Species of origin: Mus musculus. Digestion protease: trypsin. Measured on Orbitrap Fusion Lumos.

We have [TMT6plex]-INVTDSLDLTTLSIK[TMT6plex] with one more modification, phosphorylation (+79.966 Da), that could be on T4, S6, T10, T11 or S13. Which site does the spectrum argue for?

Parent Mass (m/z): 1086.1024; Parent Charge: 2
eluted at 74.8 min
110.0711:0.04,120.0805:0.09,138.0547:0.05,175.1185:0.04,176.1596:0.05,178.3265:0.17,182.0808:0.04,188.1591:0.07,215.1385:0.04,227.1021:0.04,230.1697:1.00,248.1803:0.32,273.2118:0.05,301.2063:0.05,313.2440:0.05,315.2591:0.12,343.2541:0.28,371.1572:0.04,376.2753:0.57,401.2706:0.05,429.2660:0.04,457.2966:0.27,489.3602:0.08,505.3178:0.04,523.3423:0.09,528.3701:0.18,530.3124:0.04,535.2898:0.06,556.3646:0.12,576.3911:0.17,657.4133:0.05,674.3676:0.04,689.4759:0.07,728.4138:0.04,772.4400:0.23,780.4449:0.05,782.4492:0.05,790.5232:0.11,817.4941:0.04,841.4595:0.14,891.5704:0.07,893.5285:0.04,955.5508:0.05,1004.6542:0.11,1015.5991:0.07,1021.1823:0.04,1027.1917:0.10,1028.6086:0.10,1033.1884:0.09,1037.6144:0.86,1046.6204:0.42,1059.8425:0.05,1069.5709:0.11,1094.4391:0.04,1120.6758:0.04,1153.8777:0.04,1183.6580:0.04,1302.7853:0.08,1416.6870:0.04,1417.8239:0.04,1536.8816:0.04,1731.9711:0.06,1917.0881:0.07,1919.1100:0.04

b4 at 657.4133 and b5 at 772.4400 can be explained by S6 but not by T4. Placement on S6 fits y6 at 891.5704 and y7 at 1004.6542; placement on T10 does not. Supporting ion data: y5 at 790.5232, y6 at 891.5704 and y7 at 1004.6542. Fit: S6, not T11. It sits on S6: [TMT6plex]-INVTDS[Phospho]LDLTTLSIK[TMT6plex].

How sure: high, 99%
Assignments: {"230.17": "tag ion", "315.26": "a1", "343.25": "b1", "376.28": "y1", "457.30": "b2", "489.36": "y2", "528.37": "a3", "556.36": "b3", "576.39": "y3", "657.41": "b4", "689.48": "y4", "772.44": "b5", "790.52": "y5", "841.46": "b6-98", "891.57": "y6", "1004.65": "y7", "1069.57": "b8-98"}